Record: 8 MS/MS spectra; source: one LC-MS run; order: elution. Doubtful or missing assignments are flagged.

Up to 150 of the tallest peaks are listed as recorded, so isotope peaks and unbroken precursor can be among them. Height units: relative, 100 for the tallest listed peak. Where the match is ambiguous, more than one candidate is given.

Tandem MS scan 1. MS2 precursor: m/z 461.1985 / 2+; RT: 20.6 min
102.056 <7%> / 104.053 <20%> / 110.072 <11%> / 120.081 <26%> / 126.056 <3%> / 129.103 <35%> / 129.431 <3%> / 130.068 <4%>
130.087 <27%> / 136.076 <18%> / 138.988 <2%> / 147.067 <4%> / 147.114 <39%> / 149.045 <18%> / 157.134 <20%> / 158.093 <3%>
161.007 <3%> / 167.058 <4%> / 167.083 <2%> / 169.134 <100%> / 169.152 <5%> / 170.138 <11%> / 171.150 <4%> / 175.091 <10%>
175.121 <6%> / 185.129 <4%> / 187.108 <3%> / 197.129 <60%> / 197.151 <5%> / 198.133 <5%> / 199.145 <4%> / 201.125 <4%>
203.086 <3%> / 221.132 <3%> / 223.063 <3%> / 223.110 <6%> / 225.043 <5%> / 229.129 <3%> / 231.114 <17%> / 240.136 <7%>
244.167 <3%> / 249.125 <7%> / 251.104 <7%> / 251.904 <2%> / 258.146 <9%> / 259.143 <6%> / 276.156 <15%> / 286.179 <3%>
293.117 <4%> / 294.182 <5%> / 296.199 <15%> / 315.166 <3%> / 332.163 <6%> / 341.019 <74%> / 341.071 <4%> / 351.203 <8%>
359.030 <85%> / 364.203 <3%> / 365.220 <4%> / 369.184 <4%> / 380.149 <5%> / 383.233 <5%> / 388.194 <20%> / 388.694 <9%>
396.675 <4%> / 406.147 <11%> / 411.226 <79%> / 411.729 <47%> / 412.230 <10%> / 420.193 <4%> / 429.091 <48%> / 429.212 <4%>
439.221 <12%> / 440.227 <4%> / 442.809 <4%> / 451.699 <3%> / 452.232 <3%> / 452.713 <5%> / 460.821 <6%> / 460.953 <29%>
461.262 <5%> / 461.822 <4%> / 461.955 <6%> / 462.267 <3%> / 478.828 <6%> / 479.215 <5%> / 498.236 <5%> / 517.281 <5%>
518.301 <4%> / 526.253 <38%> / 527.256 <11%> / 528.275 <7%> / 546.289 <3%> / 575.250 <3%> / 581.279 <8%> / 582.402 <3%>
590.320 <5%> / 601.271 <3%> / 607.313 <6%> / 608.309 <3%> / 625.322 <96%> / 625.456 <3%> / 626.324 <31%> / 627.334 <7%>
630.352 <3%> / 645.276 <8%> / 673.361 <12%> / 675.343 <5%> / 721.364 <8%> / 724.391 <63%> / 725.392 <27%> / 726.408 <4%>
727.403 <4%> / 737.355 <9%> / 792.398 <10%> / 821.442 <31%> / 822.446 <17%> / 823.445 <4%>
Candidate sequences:
- EFM(+15.99)M(+15.99)GFK | very likely
Modified residues: oxidation on M3 and oxidation on M4 | Molecular formula: C41H60N8O12S2 | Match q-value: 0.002 | Observed mass: 920.382 Da
Labelled peaks:
a1: 102.056
immonium M: 104.053
immonium F: 120.081
y1-18: 129.103
y1-17: 130.087
y1: 147.114
a2: 249.125
y2: 294.182
y3: 351.203
y6^2: 396.675
b3-18: 406.147
y4: 498.236
y5-64: 581.279
y5: 645.276
Probably mixed in: VPVVSYEK (2+), giving b2 197.129, y2 276.156, b3 296.199, y3 439.221, y4 526.253, y5 625.322, y6 724.391, y7 821.442

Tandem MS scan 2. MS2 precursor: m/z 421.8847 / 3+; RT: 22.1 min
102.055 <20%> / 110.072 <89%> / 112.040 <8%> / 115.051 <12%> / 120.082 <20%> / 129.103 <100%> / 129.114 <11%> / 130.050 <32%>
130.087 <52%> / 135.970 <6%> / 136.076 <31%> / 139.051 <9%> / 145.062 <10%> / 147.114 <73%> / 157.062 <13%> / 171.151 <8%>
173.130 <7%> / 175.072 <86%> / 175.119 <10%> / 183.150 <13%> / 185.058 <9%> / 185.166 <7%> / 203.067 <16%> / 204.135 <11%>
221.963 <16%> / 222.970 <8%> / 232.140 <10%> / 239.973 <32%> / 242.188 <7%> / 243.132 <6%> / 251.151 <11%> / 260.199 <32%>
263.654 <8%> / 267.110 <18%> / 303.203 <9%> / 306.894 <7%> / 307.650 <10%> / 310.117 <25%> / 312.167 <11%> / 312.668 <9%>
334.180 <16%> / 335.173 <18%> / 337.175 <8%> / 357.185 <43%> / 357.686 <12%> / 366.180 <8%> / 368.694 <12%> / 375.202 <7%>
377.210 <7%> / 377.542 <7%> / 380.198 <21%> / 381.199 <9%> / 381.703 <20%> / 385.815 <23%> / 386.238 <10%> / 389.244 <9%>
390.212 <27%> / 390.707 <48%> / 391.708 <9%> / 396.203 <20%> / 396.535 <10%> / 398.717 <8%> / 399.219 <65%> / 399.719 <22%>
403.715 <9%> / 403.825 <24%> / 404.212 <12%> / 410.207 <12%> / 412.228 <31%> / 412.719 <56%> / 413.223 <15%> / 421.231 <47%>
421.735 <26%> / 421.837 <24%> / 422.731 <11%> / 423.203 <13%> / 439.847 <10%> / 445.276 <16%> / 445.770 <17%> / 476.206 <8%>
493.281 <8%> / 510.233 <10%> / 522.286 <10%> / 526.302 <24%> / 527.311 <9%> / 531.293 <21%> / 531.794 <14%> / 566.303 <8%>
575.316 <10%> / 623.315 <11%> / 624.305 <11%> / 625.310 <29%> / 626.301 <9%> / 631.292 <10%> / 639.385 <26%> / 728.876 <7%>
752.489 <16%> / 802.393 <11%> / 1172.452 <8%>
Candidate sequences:
- DSGDHILHELK | near certain
Modified residues: none | Molecular formula: C54H86N16O19 | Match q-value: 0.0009 | Observed mass: 1262.632 Da
Labelled peaks:
immonium E: 102.055
immonium H: 110.072
y1-18: 129.103
y1-17: 130.087
y1: 147.114
a2: 175.072
b2-18: 185.058
b2: 203.067
y2-18: 242.188
y2: 260.199
y4^2: 263.654
int(GDH): 310.117
int(DHI): 366.180
int(LHE): 380.198
int(LHE) iso1: 381.199
y3: 389.244
int(GDHI): 423.203
int(ILHE): 493.281
y9-18^2: 522.286
y4: 526.302
y9^2: 531.293
y9^2 iso1: 531.794
y5: 639.385

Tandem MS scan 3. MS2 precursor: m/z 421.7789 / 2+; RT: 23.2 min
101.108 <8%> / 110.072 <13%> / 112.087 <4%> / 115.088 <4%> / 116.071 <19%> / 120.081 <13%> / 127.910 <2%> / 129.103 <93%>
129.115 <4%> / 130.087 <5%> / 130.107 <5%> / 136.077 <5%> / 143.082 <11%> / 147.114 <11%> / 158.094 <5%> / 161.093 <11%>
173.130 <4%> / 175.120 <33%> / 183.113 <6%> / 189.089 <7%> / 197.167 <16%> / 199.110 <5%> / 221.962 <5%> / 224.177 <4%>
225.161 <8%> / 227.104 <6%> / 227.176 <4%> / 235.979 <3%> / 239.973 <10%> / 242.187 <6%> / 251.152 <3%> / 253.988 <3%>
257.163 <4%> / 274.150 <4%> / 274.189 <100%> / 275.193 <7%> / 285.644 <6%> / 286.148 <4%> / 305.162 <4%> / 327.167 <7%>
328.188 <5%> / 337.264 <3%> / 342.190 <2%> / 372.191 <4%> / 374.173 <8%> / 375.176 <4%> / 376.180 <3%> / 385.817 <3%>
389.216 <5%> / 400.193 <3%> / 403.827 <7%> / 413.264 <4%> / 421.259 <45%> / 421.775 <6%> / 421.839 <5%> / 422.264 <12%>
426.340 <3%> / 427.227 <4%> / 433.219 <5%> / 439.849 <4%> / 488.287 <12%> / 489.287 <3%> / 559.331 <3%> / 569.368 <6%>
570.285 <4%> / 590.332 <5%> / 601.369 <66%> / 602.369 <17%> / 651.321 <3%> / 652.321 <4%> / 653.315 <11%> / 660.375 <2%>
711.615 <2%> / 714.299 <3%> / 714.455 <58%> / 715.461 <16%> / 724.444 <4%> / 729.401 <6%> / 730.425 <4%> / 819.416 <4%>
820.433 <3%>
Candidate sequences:
- KILVDVR | very likely
- KLLVDVR | long shot
Modified residues: none | Molecular formula: C38H71N11O10 | Observed mass: 841.543 Da
Labelled peaks, assuming the first:
a1: 101.108
immonium R-17: 112.087
immonium R: 129.115
y1-17: 158.094
y1: 175.120
b2-18: 224.177
b2-17: 225.161
int(IL): 227.176
b2: 242.187
y2-17: 257.163
y2: 274.189
y2 iso1: 275.193
int(LVD): 328.188
b3-18: 337.264
y3-17: 372.191
y3: 389.216
parent-17^2: 413.264
y4: 488.287
y4 iso1: 489.287
b5: 569.368
y5: 601.369
y5 iso1: 602.369
y6: 714.455
y6 iso1: 715.461

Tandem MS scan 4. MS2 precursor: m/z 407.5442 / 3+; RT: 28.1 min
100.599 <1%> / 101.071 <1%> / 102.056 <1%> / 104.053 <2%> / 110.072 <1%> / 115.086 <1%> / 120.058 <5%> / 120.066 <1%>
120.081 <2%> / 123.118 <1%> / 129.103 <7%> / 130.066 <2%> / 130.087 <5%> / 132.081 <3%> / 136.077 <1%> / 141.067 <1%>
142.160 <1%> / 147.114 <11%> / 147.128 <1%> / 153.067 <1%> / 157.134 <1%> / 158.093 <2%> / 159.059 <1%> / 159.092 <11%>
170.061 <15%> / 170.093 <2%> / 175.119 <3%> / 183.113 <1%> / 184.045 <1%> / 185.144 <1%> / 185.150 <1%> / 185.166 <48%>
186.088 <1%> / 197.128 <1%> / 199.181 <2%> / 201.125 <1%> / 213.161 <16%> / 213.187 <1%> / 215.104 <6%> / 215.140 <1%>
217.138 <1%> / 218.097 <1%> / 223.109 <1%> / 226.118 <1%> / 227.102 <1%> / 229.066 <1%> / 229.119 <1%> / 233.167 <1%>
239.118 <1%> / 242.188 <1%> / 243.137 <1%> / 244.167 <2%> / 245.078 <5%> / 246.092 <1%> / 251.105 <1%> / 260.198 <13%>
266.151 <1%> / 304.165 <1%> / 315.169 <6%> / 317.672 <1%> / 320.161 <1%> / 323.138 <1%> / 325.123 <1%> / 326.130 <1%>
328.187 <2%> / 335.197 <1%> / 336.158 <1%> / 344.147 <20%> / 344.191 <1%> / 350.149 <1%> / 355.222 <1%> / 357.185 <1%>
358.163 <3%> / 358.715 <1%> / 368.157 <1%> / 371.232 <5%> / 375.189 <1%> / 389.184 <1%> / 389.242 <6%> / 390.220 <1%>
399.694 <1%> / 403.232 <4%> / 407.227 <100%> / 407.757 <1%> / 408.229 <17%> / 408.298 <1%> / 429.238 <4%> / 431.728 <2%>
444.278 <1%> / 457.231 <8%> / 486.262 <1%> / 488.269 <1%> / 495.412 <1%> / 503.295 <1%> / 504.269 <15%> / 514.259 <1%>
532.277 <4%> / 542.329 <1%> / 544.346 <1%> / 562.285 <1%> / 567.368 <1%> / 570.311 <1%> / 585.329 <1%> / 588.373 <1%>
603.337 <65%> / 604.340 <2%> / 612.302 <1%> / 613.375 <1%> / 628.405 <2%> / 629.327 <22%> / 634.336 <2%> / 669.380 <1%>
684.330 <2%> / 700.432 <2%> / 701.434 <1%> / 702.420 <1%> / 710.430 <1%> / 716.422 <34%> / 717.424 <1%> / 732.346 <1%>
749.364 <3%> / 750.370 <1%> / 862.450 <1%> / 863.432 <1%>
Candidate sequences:
- NMLLDMNNKK | very likely
Modified residues: none | Molecular formula: C50H89N15O16S2 | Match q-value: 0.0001 | Observed mass: 1219.611 Da
Labelled peaks:
immonium M: 104.053
y1-18: 129.103
y1-17: 130.087
y1: 147.114
a2: 218.097
b2-17: 229.066
b2: 246.092
y5^2: 317.672
y6^2: 375.189
y7^2: 431.728
y8^2: 488.269
y4: 503.295
y5: 634.336
y6: 749.364
y6 iso1: 750.370
y7: 862.450

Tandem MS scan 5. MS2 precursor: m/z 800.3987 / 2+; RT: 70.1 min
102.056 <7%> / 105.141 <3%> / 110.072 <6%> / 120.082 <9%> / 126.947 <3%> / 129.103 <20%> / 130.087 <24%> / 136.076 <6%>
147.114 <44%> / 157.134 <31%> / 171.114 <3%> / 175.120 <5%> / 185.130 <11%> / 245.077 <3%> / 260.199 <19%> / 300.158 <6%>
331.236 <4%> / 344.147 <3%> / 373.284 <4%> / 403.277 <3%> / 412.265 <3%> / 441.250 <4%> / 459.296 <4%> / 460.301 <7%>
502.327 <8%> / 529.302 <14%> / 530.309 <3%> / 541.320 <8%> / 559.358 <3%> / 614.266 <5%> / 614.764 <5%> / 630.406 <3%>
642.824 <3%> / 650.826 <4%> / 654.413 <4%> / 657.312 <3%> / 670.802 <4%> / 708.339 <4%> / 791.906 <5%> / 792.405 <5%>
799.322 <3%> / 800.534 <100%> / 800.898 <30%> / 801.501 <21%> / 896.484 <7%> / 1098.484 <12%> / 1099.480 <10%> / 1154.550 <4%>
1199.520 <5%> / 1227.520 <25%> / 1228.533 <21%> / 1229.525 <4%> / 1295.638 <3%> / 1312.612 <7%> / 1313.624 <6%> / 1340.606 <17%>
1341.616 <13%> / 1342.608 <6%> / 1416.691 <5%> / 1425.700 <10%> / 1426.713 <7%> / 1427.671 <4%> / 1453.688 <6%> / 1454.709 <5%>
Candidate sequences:
- SSAEFPTNYTELLK | likely
Observed mass: 1598.783 Da
Labelled peaks:
immonium E: 102.056
immonium F: 120.082
y1-18: 129.103
y1-17: 130.087
immonium Y: 136.076
y1: 147.114
y2: 260.199
y3: 373.284
y4: 502.327
b10: 1098.484
b10 iso1: 1099.480
b11: 1227.520
b11 iso1: 1228.533
a12: 1312.612
a12 iso1: 1313.624
b12: 1340.606
b12 iso1: 1341.616
b12 iso2: 1342.608
a13: 1425.700
a13 iso1: 1426.713
b13: 1453.688

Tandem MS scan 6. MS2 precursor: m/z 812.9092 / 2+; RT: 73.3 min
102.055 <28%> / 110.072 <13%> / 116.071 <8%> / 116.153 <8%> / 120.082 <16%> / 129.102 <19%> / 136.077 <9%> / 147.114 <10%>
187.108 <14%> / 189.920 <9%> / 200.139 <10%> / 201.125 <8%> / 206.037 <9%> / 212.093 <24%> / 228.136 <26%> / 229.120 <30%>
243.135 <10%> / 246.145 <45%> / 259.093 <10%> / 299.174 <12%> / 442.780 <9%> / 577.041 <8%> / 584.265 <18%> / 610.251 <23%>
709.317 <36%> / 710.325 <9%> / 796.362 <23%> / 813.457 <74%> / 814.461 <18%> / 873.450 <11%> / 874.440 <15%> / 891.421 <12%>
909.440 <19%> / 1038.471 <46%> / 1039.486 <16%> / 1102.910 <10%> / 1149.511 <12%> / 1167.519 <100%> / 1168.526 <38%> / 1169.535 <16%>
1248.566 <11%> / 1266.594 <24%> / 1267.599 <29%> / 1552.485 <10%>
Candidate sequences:
- EIDHDVSLEEVINI | near certain
Modified residues: none | Molecular formula: C70H113N17O27 | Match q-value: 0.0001 | Observed mass: 1623.804 Da
Labelled peaks:
a1: 102.055
immonium H: 110.072
int(VS): 187.108
int(SL): 201.125
y2-18: 228.136
y2-17: 229.120
b2: 243.135
y2: 246.145
int(EE): 259.093
b10^2: 584.265
b5: 610.251
b6: 709.317
b6 iso1: 710.325
b7: 796.362
b8-18: 891.421
b8: 909.440
b9: 1038.471
b10-18: 1149.511
b10: 1167.519
b10 iso1: 1168.526
b10 iso2: 1169.535
b11-18: 1248.566
b11: 1266.594
b11 iso1: 1267.599

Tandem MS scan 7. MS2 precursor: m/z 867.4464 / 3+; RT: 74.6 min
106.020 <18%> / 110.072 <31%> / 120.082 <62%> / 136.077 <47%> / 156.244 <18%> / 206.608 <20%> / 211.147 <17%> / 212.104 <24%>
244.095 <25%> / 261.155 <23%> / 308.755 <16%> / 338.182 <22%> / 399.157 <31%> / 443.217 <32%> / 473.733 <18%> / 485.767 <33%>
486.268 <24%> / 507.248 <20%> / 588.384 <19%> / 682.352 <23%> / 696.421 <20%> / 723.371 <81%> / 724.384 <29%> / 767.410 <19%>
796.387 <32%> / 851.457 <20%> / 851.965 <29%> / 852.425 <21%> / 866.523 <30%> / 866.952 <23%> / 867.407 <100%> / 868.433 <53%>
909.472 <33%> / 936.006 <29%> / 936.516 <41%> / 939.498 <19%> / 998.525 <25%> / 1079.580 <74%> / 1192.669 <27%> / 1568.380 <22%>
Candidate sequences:
- VMAM(+15.99)KPNPIILTFEFEPTYTGGK | long shot
- VM(+15.99)AMKPNPIILTFEFEPTYTGGK | long shot
Observed mass: 2599.317 Da
Labelled peaks, assuming the first:
immonium F: 120.082
immonium Y: 136.077
y3: 261.155
b8^2: 443.217
y5-18: 507.248
y7: 723.371
b7-64: 724.384
y8: 852.425
b16^2: 939.498
b9: 998.525

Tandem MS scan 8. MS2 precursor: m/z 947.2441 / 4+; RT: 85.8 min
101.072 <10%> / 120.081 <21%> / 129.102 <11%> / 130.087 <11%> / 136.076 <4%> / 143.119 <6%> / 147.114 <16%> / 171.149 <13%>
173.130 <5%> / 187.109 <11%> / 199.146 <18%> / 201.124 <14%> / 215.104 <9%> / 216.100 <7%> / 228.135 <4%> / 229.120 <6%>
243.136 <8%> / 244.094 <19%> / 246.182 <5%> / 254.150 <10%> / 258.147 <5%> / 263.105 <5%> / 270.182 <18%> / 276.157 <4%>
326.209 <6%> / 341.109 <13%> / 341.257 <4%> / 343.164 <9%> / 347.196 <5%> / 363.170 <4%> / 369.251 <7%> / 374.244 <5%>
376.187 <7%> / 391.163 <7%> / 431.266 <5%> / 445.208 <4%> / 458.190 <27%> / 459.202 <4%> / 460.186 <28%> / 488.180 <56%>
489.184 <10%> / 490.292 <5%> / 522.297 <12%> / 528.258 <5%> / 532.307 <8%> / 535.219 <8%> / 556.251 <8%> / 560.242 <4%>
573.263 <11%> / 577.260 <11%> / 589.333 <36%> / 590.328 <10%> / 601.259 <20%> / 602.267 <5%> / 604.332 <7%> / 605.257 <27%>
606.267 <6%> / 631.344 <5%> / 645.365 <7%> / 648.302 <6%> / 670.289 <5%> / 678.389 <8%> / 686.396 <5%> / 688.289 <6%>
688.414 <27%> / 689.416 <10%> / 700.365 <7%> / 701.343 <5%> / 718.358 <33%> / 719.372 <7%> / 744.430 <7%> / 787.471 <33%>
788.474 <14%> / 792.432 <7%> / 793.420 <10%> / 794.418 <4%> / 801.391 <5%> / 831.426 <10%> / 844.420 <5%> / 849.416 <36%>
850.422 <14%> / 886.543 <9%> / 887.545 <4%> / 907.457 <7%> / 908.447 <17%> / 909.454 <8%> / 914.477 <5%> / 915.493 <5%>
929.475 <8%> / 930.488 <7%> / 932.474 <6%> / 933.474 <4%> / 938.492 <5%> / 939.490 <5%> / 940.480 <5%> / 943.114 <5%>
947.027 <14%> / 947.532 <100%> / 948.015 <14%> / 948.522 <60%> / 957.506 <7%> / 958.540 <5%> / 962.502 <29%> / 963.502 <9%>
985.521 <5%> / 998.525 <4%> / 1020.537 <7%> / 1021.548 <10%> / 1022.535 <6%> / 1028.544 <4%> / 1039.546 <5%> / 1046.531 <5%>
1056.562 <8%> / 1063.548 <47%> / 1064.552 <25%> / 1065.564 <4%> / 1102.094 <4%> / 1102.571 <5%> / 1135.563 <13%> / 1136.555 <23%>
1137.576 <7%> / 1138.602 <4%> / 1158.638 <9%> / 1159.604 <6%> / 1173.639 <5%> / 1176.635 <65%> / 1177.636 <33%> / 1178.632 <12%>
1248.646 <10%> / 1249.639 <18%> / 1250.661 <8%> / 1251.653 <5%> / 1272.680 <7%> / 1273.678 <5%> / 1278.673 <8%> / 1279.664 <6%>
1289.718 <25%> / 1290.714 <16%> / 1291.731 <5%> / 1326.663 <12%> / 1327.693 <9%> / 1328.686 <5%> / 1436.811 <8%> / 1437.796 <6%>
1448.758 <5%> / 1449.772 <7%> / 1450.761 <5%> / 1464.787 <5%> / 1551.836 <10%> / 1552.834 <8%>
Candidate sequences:
- GTLESLENLVVADLESFANNHFLNSNAVVVGTGNIK | very likely
Modified residues: none | Molecular formula: C166H265N45O56 | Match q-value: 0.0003 | Observed mass: 3784.947 Da
Labelled peaks:
immonium F: 120.081
y1-18: 129.102
y1-17: 130.087
y1: 147.114
b3-18: 254.150
y5-17^2: 258.147
y3: 374.244
y4: 431.266
y5: 532.307
y6: 589.333
y7: 688.414
y7 iso1: 689.416
y8: 787.471
y8 iso1: 788.474
b8: 844.420
y9: 886.543
y9 iso1: 887.545
b9-17: 940.480
b9: 957.506
b10-17: 1039.546
b10: 1056.562
y21^2: 1102.094
b11-17: 1138.602
y12: 1158.638
b23-18^2: 1248.646
y13: 1272.680
y13 iso1: 1273.678

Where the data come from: Sample from Saccharomyces cerevisiae. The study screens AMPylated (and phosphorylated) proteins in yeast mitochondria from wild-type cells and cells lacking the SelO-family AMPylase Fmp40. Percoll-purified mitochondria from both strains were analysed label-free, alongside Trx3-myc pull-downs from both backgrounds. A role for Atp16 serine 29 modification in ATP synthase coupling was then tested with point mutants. Recorded for this sample: material: mitochondria; genotype: fmp40 deletion; method: Orbitrap Exploris 480, DDA positive mode. Protein digestion was performed with trypsin. MS/MS fragmentation: HCD.